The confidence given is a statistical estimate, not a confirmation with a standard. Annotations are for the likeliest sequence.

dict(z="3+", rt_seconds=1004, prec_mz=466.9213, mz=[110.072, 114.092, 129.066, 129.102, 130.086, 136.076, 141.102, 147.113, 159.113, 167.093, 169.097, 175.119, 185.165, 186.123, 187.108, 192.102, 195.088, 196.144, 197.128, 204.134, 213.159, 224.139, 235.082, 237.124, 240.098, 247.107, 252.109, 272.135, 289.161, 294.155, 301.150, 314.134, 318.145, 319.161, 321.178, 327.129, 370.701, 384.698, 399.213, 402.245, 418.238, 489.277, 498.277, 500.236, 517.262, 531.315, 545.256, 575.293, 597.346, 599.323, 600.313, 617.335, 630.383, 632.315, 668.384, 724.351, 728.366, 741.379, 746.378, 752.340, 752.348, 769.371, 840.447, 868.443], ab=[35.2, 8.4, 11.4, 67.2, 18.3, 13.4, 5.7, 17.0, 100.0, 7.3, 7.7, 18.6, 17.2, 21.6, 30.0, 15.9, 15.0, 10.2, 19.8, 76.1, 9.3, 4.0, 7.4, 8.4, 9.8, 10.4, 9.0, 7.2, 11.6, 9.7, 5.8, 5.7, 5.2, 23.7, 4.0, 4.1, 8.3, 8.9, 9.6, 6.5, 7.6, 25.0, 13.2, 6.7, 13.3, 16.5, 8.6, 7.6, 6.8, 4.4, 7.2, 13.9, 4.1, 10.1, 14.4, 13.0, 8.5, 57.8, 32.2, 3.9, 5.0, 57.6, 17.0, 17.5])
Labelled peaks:
mz,ion
110.072,imm H
129.102,y1-18
130.086,y1-17
147.113,y1
186.123,y2-18
187.108,y2-17
197.128,a2
204.134,y2
294.155,int GHV
301.150,y3-18
319.161,y3
531.315,y5
575.293,b5
630.383,y6
632.315,b6
741.379,a7
752.348,b7-17
769.371,b7
840.447,a8
868.443,b8
Potential peptides:
1) [Gln->pyro-Glu]-QLVNHGHVLVDGK (very high)
Modifications: cyclisation to pyroglutamate on the N-terminus | Elemental formula: C62H99N19O18 | Monoisotopic mass: 1397.7415 Da | Mass error: +0.4 ppm | Explained intensity: 49% | Bonds covered: 7 of 12 | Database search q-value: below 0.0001 | Protein: Small ribosomal subunit protein uS4 (rpsD, A0A0B6A8F5) | Residues: 112-124 | Taxon: Priestia megaterium | Order not fixed by the main ion series: Q1-H5, L9-V10

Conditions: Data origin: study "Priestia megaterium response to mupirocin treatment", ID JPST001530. Sample source (organism): Priestia megaterium NBRC 15308 = ATCC 14581. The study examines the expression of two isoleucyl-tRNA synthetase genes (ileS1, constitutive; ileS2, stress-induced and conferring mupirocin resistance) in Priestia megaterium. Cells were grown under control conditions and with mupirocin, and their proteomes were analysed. Proteolytic enzyme: trypsin. The mass spectrometer was Q Exactive.